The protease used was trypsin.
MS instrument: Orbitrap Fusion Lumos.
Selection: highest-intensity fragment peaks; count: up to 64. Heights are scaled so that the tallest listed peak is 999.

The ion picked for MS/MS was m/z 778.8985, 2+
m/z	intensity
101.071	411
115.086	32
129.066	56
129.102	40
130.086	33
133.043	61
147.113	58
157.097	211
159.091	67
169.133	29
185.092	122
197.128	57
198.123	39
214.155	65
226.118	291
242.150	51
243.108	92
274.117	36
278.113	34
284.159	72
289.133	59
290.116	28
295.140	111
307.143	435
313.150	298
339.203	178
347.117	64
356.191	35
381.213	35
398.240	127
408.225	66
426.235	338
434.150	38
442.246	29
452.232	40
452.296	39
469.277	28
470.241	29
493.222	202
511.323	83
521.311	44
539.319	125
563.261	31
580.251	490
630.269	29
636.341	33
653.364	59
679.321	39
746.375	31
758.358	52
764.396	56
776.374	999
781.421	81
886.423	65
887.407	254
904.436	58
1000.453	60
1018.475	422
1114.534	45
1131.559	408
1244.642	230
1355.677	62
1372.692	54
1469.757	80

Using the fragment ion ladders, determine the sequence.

The 2+ precursor at m/z 778.8985 corresponds to a neutral mass of 1555.782 Da.

For the y series, read from the C-terminus and start from water plus a proton (19.018):
y1 147.113: +128.095 = K
y2 307.143: +160.030 = C(+57.02)
y3 493.222: +186.079 = W
y4 580.251: +87.029 = S
y5 679.321: +99.070 = V
y6 776.374: +97.053 = P
y7 904.436: +128.062 = Q
y8 1018.475: +114.039 = N
y9 1131.559: +113.084 = L/I
y10 1244.642: +113.083 = L/I
y11 1372.692: +128.050 = Q
y12 1469.757: +97.065 = P
From the final y ion to the full peptide (MH+): 87.03 = S

Reading from the N-terminal end, the b series starts at a proton (1.007):
b2 185.092: +184.085 = a gap consistent with P + S
b3 313.150: +128.058 = Q
b4 426.235: +113.085 = L/I
b5 539.319: +113.084 = L/I
b6 653.364: +114.045 = N
b7 781.421: +128.057 = Q

The matched peptide is SPQLLNQPVSWC[+57.0215]K, calculated mass 1555.782 Da. Telling L from I takes more than these masses.

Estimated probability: 99%
Ion assignments: 101.071 -> imm(Q), 129.102 -> y1-18, 130.086 -> y1-17, 133.043 -> imm(C(cam)), 147.113 -> y1, 157.097 -> a2, 159.091 -> imm(W), 169.133 -> internal PV-28, 185.092 -> b2, 197.128 -> internal PV, 198.123 -> internal PQ-28, 214.155 -> internal QL-28, 226.118 -> internal PQ, 242.150 -> internal QL, 243.108 -> internal NQ, 274.117 -> internal SW, 284.159 -> internal PVS, 289.133 -> y2-18, 290.116 -> y2-17, 295.140 -> b3-18, 307.143 -> y2, 313.150 -> b3, 339.203 -> internal PQL, 347.117 -> internal WC[+57.0215], 356.191 -> internal LNQ, 398.240 -> a4, 408.225 -> b4-18, 426.235 -> b4, 434.150 -> internal SWC[+57.0215], 469.277 -> internal QLLN, 470.241 -> internal PVSW, 493.222 -> y3, 511.323 -> a5, 521.311 -> b5-18, 539.319 -> b5, 580.251 -> y4, 630.269 -> internal PVSWC[+57.0215], 653.364 -> b6, 679.321 -> y5, 758.358 -> y6-18, 764.396 -> b7-17, 776.374 -> y6, 781.421 -> b7, 886.423 -> y7-18, 887.407 -> y7-17, 904.436 -> y7, 1018.475 -> y8, 1114.534 -> y9-17, 1131.559 -> y9, 1244.642 -> y10, 1355.677 -> y11-17, 1372.692 -> y11, 1469.757 -> y12